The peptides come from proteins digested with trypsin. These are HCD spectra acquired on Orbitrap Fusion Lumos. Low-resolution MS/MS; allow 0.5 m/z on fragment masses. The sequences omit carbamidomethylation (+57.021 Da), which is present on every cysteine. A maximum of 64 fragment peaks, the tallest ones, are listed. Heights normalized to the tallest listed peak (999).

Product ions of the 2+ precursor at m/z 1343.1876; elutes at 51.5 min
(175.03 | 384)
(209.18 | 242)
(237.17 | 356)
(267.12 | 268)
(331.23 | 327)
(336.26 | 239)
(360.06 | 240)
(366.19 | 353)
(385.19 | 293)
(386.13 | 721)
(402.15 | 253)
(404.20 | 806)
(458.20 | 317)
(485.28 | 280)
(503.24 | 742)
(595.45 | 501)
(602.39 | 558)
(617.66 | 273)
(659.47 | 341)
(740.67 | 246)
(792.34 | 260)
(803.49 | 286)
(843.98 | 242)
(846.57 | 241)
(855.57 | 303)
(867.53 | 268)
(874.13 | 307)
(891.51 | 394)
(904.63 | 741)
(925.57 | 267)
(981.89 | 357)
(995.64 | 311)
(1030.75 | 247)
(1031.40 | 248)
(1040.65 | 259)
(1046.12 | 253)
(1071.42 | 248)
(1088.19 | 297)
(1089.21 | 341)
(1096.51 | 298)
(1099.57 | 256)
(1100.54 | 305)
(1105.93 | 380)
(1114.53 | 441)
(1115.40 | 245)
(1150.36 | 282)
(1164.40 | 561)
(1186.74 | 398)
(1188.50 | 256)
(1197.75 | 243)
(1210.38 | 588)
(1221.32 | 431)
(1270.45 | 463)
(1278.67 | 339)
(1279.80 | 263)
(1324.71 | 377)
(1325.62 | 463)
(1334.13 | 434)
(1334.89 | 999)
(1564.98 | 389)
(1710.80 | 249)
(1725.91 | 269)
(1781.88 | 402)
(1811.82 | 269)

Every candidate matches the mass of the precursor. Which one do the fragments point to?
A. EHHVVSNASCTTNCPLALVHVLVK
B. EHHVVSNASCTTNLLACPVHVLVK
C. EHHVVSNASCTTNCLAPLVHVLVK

It's C: EHHVVSNASCTTNCLAPLVHVLVK. Matched ions (b and y): 18 for A, 17 for B and 22 for C.

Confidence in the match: confident
Interpreted peaks: 267.12 (b2) | 386.13 (b3-H2O) | 404.20 (b3) | 458.20 (y4) | 485.28 (b4-H2O) | 503.24 (b4) | 595.45 (y5) | 602.39 (b5) | 803.49 (b7) | 846.57 (a8) | 891.51 (b16²⁺) | 904.63 (y8) | 1046.12 (b19²⁺) | 1164.40 (b21²⁺) | 1210.38 (y22²⁺) | 1278.67 (y23²⁺) | 1334.13 (precursor-H2O²⁺) | 1564.98 (y14) | 1710.80 (b15) | 1781.88 (b16) | 1811.82 (y16)